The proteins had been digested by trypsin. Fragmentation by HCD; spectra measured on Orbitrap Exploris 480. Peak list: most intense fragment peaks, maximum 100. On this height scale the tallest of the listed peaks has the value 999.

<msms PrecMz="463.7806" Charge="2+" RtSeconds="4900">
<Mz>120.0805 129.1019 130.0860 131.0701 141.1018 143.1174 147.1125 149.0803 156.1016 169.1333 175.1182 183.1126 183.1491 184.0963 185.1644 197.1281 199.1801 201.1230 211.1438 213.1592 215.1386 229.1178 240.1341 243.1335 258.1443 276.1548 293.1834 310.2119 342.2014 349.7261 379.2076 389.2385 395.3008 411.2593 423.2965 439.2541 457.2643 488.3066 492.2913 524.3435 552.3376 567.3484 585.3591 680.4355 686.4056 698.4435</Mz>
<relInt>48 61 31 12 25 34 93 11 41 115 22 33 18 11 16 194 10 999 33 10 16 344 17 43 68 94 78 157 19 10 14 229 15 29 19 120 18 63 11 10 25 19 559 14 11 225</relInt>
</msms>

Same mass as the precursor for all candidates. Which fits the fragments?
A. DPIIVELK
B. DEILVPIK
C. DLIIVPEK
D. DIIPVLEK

Option: D; peptide: DIIPVLEK. Matched b and y ion counts: 4 for A, 1 for B, 8 for C and 11 for D.

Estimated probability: 99%
Fragment matches: {"201.1230": "a2", "585.3591": "y5", "229.1178": "b2", "389.2385": "y3", "698.4435": "y6", "197.1281": "int. PV", "310.2119": "int. IPV", "439.2541": "b4", "169.1333": "int. PV-28", "276.1548": "y2", "147.1125": "y1", "293.1834": "y5(2+)", "258.1443": "y2-18", "488.3066": "y4", "129.1019": "y1-18", "243.1335": "int. LE", "211.1438": "int. IP", "130.0860": "y1-17", "411.2593": "a4", "342.2014": "b3", "423.2965": "int. IIPV", "567.3484": "y5-18", "183.1491": "int. IP-28", "185.1644": "int. VL-28", "215.1386": "int. LE-28", "680.4355": "y6-18", "349.7261": "y6(2+)", "213.1592": "int. VL"}